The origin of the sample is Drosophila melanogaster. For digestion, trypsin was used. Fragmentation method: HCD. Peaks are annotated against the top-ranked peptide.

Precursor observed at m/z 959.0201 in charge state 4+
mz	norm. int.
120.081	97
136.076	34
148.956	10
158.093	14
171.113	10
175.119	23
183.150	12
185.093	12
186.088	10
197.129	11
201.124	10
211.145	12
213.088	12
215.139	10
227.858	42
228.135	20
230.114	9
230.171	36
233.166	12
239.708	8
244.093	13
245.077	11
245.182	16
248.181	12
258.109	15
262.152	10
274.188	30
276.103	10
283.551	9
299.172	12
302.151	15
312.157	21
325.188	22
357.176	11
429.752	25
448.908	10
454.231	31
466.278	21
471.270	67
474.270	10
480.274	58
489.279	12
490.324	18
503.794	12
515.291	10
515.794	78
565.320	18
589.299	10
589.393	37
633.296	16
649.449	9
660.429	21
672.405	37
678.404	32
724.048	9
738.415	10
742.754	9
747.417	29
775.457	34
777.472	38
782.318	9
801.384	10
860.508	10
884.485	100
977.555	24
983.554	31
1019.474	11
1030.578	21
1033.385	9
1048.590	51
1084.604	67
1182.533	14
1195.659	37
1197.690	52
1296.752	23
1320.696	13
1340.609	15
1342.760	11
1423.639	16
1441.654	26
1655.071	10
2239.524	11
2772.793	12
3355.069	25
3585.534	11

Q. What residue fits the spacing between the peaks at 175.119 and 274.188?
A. The gap equals 99.069 and corresponds to valine (V), which has a residue mass of 99.068.

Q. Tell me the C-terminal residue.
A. It is arginine (R).

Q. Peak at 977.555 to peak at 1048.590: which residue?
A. The distance between the peaks is 71.035, which fits the residue mass of alanine (A), 71.037.

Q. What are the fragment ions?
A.
175.119: y1 +R
274.188: y2 +V
474.270: y4 +AE
672.405: y6 +VV
884.485: y8 +PD
983.554: y9 +V
1084.604: y10 +T
1197.690: y11 +L
1296.752: y12 +V
490.324: b2 +[TMT6plex]-FL
589.393: b3 +V
660.429: b4 +A
775.457: b5 +D
977.555: b7 +TT
1048.590: b8 +A
1195.659: b9 +F
158.093: y1-NH3
1030.578: b8-H2O
171.113: internal-VA
183.150: internal-PL-CO
185.093: internal-PD-CO
186.088: internal-NA
197.129: internal-VP
201.124: internal-TV
211.145: internal-PL
213.088: internal-PD
215.139: internal-LT
228.135: internal-IN
230.114: internal-EQ-CO
244.093: internal-NE
258.109: internal-EQ
299.172: internal-INA
312.157: internal-VPD
325.188: internal-PLN
357.176: internal-LNE
454.231: internal-PLNE
120.081: Imm-F
136.076: Imm-Y
230.171: whole tag

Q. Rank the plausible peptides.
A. [TMT6plex]-FLVADTTAFINAVPLNEYAEQVLTVPDVVAEVR - high

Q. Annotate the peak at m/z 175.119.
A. At m/z 175.119 the ion is y1, which denotes the last residue (R), charge 1+.